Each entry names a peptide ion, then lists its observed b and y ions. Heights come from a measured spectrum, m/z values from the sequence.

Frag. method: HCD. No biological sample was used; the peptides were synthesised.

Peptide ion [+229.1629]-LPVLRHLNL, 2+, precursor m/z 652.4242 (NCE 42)
m/z: 132.102; Int: 0.01 = y(1),
m/z: 246.145; Int: 0.05 = y(2),
m/z: 343.254; Int: 1.00 = b(1),
m/z: 404.784; Int: 0.17 = b(5)(2+),
m/z: 440.307; Int: 0.08 = b(2),
m/z: 473.313; Int: 0.08 = b(6)(2+),
m/z: 496.288; Int: 0.19 = y(4),
m/z: 529.855; Int: 0.06 = b(7)(2+),
m/z: 539.375; Int: 0.32 = b(3),
m/z: 586.877; Int: 0.04 = b(8)(2+),
m/z: 765.473; Int: 0.05 = y(6),
m/z: 808.561; Int: 0.03 = b(5),
m/z: 864.541; Int: 0.04 = y(7),
m/z: 961.594; Int: 0.83 = y(8)

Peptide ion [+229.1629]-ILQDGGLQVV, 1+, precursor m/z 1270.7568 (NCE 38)
m/z: 118.086; Int: 0.02 = y(1),
m/z: 343.254; Int: 1.00 = b(1),
m/z: 456.338; Int: 0.58 = b(2),
m/z: 584.397; Int: 0.29 = b(3),
m/z: 699.424; Int: 0.66 = b(4),
m/z: 756.445; Int: 0.20 = b(5),
m/z: 813.467; Int: 0.53 = b(6),
m/z: 926.551; Int: 0.25 = b(7),
m/z: 1054.609; Int: 0.21 = b(8),
m/z: 1153.678; Int: 0.03 = b(9)

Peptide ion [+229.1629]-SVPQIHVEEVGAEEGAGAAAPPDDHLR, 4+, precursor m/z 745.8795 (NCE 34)
m/z: 175.119; Int: 0.13 = y(1),
m/z: 288.203; Int: 0.04 = y(2),
m/z: 317.202; Int: 0.04 = b(1),
m/z: 328.162; Int: 0.02 = y(5)(2+),
m/z: 376.688; Int: 0.12 = y(6)(2+),
m/z: 416.271; Int: 0.13 = b(2),
m/z: 425.214; Int: 0.35 = y(7)(2+),
m/z: 425.262; Int: 0.35 = y(3),
m/z: 446.266; Int: 0.36 = b(6)(2+),
m/z: 460.733; Int: 0.01 = y(8)(2+),
m/z: 495.800; Int: 0.20 = b(7)(2+),
m/z: 540.289; Int: 0.23 = y(4),
m/z: 560.322; Int: 0.28 = b(8)(2+),
m/z: 624.843; Int: 0.66 = b(9)(2+),
m/z: 641.382; Int: 0.14 = b(4),
m/z: 655.316; Int: 0.09 = y(5),
m/z: 674.377; Int: 0.50 = b(10)(2+),
m/z: 702.888; Int: 0.81 = b(11)(2+),
m/z: 738.406; Int: 0.72 = b(12)(2+),
m/z: 752.369; Int: 0.37 = y(6),
m/z: 753.353; Int: 0.11 = y(15)(2+),
m/z: 754.466; Int: 0.26 = b(5),
m/z: 802.928; Int: 0.62 = b(13)(2+),
m/z: 849.421; Int: 1.00 = y(7),
m/z: 867.449; Int: 0.13 = b(14)(2+),
m/z: 891.525; Int: 0.12 = b(6),
m/z: 895.960; Int: 0.28 = b(15)(2+),
m/z: 920.458; Int: 0.26 = y(8),
m/z: 931.478; Int: 0.05 = b(16)(2+),
m/z: 959.989; Int: 0.10 = b(17)(2+),
m/z: 990.593; Int: 0.08 = b(7),
m/z: 991.496; Int: 0.20 = y(9),
m/z: 995.508; Int: 0.02 = b(18)(2+),
m/z: 1062.533; Int: 0.04 = y(10),
m/z: 1119.554; Int: 0.10 = y(11),
m/z: 1190.591; Int: 0.02 = y(12),
m/z: 1247.613; Int: 0.02 = y(13),
m/z: 1248.679; Int: 0.04 = b(9),
m/z: 1332.654; Int: 0.01 = y(26)(2+),
m/z: 1347.747; Int: 0.02 = b(10)

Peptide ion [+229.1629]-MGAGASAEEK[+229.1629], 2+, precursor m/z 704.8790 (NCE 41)
m/z: 361.211; Int: 0.66 = b(1),
m/z: 376.276; Int: 0.84 = y(1),
m/z: 418.232; Int: 0.60 = b(2),
m/z: 489.269; Int: 0.48 = b(3),
m/z: 505.318; Int: 0.58 = y(2),
m/z: 546.291; Int: 0.55 = b(4),
m/z: 617.328; Int: 0.49 = b(5),
m/z: 634.361; Int: 0.32 = y(3),
m/z: 704.360; Int: 0.56 = b(6),
m/z: 705.398; Int: 1.00 = y(4),
m/z: 775.397; Int: 0.27 = b(7),
m/z: 792.430; Int: 0.34 = y(5),
m/z: 863.467; Int: 0.13 = y(6),
m/z: 904.440; Int: 0.36 = b(8),
m/z: 920.489; Int: 0.28 = y(7),
m/z: 991.526; Int: 0.10 = y(8),
m/z: 1033.482; Int: 0.19 = b(9),
m/z: 1048.547; Int: 0.36 = y(9)

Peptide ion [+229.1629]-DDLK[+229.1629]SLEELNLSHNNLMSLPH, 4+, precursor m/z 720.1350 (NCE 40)
m/z: 156.077; Int: 1.00 = y(1),
m/z: 253.130; Int: 0.97 = y(2),
m/z: 345.197; Int: 0.15 = b(1),
m/z: 460.224; Int: 0.19 = b(2),
m/z: 465.787; Int: 0.10 = b(4)(2+),
m/z: 509.303; Int: 0.16 = b(5)(2+),
m/z: 565.845; Int: 0.22 = b(6)(2+),
m/z: 630.366; Int: 0.41 = b(7)(2+),
m/z: 651.695; Int: 0.10 = b(13)(3+),
m/z: 689.709; Int: 0.41 = b(14)(3+),
m/z: 694.887; Int: 0.84 = b(8)(2+),
m/z: 727.723; Int: 0.62 = b(15)(3+),
m/z: 751.429; Int: 0.45 = b(9)(2+),
m/z: 765.418; Int: 0.20 = b(16)(3+),
m/z: 808.451; Int: 0.99 = b(10)(2+),
m/z: 838.109; Int: 0.05 = b(18)(3+),
m/z: 864.993; Int: 0.30 = b(11)(2+),
m/z: 908.509; Int: 0.43 = b(12)(2+)

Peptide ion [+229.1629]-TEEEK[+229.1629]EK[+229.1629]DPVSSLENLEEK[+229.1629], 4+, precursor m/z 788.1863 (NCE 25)
m/z: 317.684; Int: 0.01 = y(3)(2+),
m/z: 374.226; Int: 0.02 = y(4)(2+),
m/z: 376.276; Int: 0.14 = y(1),
m/z: 431.248; Int: 0.02 = y(5)(2+),
m/z: 460.260; Int: 0.01 = b(2),
m/z: 495.769; Int: 0.01 = y(6)(2+),
m/z: 505.318; Int: 0.28 = y(2),
m/z: 521.306; Int: 0.01 = b(7)(3+),
m/z: 559.648; Int: 1.00 = b(8)(3+),
m/z: 589.303; Int: 0.02 = b(3),
m/z: 602.827; Int: 0.02 = b(6)(2+),
m/z: 625.022; Int: 0.10 = b(10)(3+),
m/z: 634.361; Int: 0.43 = y(3),
m/z: 654.033; Int: 0.03 = b(11)(3+),
m/z: 683.044; Int: 0.07 = b(12)(3+),
m/z: 718.346; Int: 0.01 = b(4),
m/z: 720.738; Int: 0.18 = b(13)(3+),
m/z: 747.445; Int: 0.11 = y(4),
m/z: 763.753; Int: 0.42 = b(14)(3+),
m/z: 801.767; Int: 0.49 = b(15)(3+),
m/z: 811.467; Int: 0.02 = y(15)(3+),
m/z: 838.969; Int: 0.10 = b(8)(2+),
m/z: 839.461; Int: 0.63 = b(16)(3+),
m/z: 854.481; Int: 0.02 = y(16)(3+),
m/z: 861.488; Int: 0.12 = y(5),
m/z: 882.476; Int: 0.35 = b(17)(3+),
m/z: 897.495; Int: 0.01 = y(17)(3+),
m/z: 925.490; Int: 0.10 = b(18)(3+),
m/z: 937.030; Int: 0.01 = b(10)(2+),
m/z: 973.546; Int: 0.01 = y(13)(2+),
m/z: 980.546; Int: 0.01 = b(11)(2+),
m/z: 990.531; Int: 0.06 = y(6),
m/z: 1024.062; Int: 0.01 = b(12)(2+),
m/z: 1080.604; Int: 0.03 = b(13)(2+),
m/z: 1103.615; Int: 0.01 = y(7),
m/z: 1145.125; Int: 0.06 = b(14)(2+),
m/z: 1202.146; Int: 0.05 = b(15)(2+),
m/z: 1258.689; Int: 0.01 = b(16)(2+),
m/z: 1277.679; Int: 0.02 = y(9),
m/z: 1473.800; Int: 0.11 = y(11)

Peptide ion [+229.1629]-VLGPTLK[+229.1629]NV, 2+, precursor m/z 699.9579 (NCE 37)
m/z: 329.239; Int: 1.00 = b(1),
m/z: 442.323; Int: 0.48 = b(2),
m/z: 450.789; Int: 0.02 = y(6)(2+),
m/z: 499.344; Int: 0.29 = b(3),
m/z: 584.397; Int: 0.19 = b(7)(2+),
m/z: 589.387; Int: 0.19 = y(3),
m/z: 641.418; Int: 0.17 = b(8)(2+),
m/z: 697.445; Int: 0.07 = b(5),
m/z: 702.471; Int: 0.07 = y(4),
m/z: 803.519; Int: 0.02 = y(5),
m/z: 810.529; Int: 0.05 = b(6),
m/z: 900.572; Int: 0.17 = y(6),
m/z: 957.593; Int: 0.31 = y(7),
m/z: 1070.677; Int: 0.31 = y(8)

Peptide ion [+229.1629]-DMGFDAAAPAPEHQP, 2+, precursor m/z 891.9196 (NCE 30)
m/z: 244.129; Int: 0.05 = y(2),
m/z: 345.197; Int: 0.14 = b(1),
m/z: 381.188; Int: 0.21 = y(3),
m/z: 476.238; Int: 0.03 = b(2),
m/z: 533.259; Int: 0.03 = b(3),
m/z: 607.283; Int: 0.22 = y(5),
m/z: 678.321; Int: 0.03 = y(6),
m/z: 770.359; Int: 0.48 = b(13)(2+),
m/z: 775.373; Int: 0.11 = y(7),
m/z: 795.354; Int: 0.33 = b(5),
m/z: 834.388; Int: 1.00 = b(14)(2+),
m/z: 846.410; Int: 0.04 = y(8),
m/z: 866.392; Int: 0.16 = b(6),
m/z: 937.429; Int: 0.35 = b(7),
m/z: 988.485; Int: 0.04 = y(10),
m/z: 1008.466; Int: 0.84 = b(8),
m/z: 1105.519; Int: 0.03 = b(9),
m/z: 1176.556; Int: 0.46 = b(10),
m/z: 1402.651; Int: 0.18 = b(12),
m/z: 1539.710; Int: 0.03 = b(13)

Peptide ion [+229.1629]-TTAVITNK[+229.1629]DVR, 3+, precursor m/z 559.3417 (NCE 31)
m/z: 175.119; Int: 0.06 = y(1),
m/z: 274.187; Int: 0.45 = y(2),
m/z: 331.218; Int: 0.01 = b(1),
m/z: 503.303; Int: 0.03 = b(3),
m/z: 602.371; Int: 0.06 = b(4),
m/z: 622.880; Int: 0.01 = y(9)(2+),
m/z: 644.405; Int: 0.02 = b(8)(2+),
m/z: 673.404; Int: 0.03 = y(10)(2+),
m/z: 701.919; Int: 1.00 = b(9)(2+),
m/z: 715.455; Int: 0.02 = b(5),
m/z: 751.453; Int: 0.06 = b(10)(2+)

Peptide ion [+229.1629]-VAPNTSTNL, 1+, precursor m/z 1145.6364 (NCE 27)
m/z: 329.239; Int: 0.33 = b(1),
m/z: 400.276; Int: 1.00 = b(2),
m/z: 497.328; Int: 0.04 = b(3),
m/z: 535.272; Int: 0.02 = y(5),
m/z: 611.371; Int: 0.17 = b(4),
m/z: 649.315; Int: 0.01 = y(6),
m/z: 712.419; Int: 0.25 = b(5),
m/z: 746.368; Int: 0.71 = y(7),
m/z: 799.451; Int: 0.26 = b(6),
m/z: 817.405; Int: 0.54 = y(8),
m/z: 900.499; Int: 0.24 = b(7),
m/z: 1014.542; Int: 0.29 = b(8)

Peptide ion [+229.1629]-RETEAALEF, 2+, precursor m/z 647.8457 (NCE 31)
m/z: 166.086; Int: 0.17 = y(1),
m/z: 295.129; Int: 0.04 = y(2),
m/z: 373.206; Int: 0.09 = b(4)(2+),
m/z: 386.271; Int: 0.02 = b(1),
m/z: 408.724; Int: 0.11 = b(5)(2+),
m/z: 444.243; Int: 0.49 = b(6)(2+),
m/z: 500.785; Int: 0.53 = b(7)(2+),
m/z: 515.314; Int: 0.02 = b(2),
m/z: 565.306; Int: 1.00 = b(8)(2+),
m/z: 745.404; Int: 0.07 = b(4),
m/z: 816.441; Int: 0.11 = b(5),
m/z: 887.478; Int: 0.46 = b(6),
m/z: 1000.562; Int: 0.27 = b(7),
m/z: 1129.605; Int: 0.10 = b(8)

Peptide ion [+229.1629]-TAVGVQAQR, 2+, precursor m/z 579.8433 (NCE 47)
m/z: 175.119; Int: 0.77 = y(1),
m/z: 303.178; Int: 0.09 = y(2),
m/z: 331.218; Int: 0.36 = b(1),
m/z: 374.215; Int: 0.10 = y(3),
m/z: 402.255; Int: 0.51 = b(2),
m/z: 501.323; Int: 0.30 = b(3),
m/z: 502.273; Int: 0.05 = y(4),
m/z: 558.345; Int: 1.00 = b(4),
m/z: 601.342; Int: 0.04 = y(5),
m/z: 657.413; Int: 0.33 = b(5),
m/z: 658.363; Int: 0.13 = y(6),
m/z: 757.432; Int: 0.09 = y(7),
m/z: 785.472; Int: 0.15 = b(6),
m/z: 828.469; Int: 0.13 = y(8),
m/z: 856.509; Int: 0.03 = b(7)